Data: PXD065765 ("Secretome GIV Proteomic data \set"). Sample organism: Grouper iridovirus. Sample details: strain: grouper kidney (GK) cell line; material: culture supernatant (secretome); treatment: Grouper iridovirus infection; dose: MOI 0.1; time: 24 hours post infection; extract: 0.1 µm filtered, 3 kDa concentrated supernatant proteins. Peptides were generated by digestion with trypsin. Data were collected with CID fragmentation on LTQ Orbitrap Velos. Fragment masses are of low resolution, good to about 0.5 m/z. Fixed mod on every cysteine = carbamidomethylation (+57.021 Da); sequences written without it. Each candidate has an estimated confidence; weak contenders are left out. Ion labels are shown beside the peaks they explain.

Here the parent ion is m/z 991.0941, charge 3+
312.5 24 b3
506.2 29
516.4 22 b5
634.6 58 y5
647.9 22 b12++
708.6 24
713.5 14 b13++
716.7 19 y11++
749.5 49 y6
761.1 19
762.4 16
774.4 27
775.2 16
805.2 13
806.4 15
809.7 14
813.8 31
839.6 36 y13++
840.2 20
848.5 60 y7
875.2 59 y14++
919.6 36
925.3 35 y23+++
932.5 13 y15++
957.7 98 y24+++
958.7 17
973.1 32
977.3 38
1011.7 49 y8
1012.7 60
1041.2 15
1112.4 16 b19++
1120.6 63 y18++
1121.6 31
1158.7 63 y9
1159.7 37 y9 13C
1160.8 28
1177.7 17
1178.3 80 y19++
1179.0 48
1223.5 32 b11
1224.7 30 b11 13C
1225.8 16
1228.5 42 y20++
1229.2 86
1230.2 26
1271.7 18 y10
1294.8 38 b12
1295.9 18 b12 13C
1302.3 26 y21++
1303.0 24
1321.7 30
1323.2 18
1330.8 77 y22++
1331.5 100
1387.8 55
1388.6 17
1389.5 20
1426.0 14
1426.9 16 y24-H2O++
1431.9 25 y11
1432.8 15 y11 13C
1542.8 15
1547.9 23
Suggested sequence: TPLGFTDCESDAMDCLFYVDETEKK
Conf.: 99%
Mods: only the fixed ones; Calculated mass: 2970.2609 Da; Share of listed intensity explained: 54%; Cleavages seen: 18 of 24; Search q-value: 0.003; Source protein: Sema domain-containing protein (GIV87, Q5GAC9); Position in protein: 521-545; Species: Grouper iridovirus; Measured neutral mass: 2970.260 Da